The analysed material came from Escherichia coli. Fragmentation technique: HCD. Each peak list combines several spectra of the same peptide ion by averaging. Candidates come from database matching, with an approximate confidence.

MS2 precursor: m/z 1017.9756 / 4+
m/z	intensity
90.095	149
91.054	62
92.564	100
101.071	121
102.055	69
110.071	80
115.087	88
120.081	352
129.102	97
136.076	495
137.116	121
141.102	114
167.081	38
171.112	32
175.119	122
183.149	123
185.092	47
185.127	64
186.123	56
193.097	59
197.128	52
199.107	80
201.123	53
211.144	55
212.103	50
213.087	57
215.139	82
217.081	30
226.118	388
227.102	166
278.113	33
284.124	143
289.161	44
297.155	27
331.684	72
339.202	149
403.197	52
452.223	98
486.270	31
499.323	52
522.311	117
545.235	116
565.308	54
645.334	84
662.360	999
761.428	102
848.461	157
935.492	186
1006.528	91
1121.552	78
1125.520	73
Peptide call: Q(-17.03)AKTLVYC(+57.02)SEGSPEGFN(+0.98)PQLFTSGTTYDASSVPLYNR
Posterior probability: 0.90
Formula: C180H266N44O62S
Monoisotopic mass: 4067.8735 Da
Share of listed intensity explained: 75%
Protein: Dipeptide-binding protein (dppA, P23847)
Position in protein: 27-63
Order taken from the database: Q1-Y27
Marked peaks: immonium Q (101.071), immonium E (102.055), immonium F (120.081), immonium Y (136.076), internal-SP-H2O (167.081), y1 (175.119), internal-PL-CO (183.149), internal-SP (185.092), internal-VP (197.128), internal-PE-CO (199.107), internal-PL (211.144), internal-N(+0.98)P (213.087), internal-TL (215.139), internal-SE (217.081), internal-PQ (226.118), internal-PE (227.102), internal-YN (278.113), internal-PEG (284.124), y2 (289.161), y5^2 (331.684), internal-PQL (339.202), y3 (452.223), internal-PQLF (486.270), y4 (565.308), y5-NH3 (645.334), y5 (662.360), y6 (761.428), y7 (848.461), y8 (935.492), y9 (1006.528), y10 (1121.552)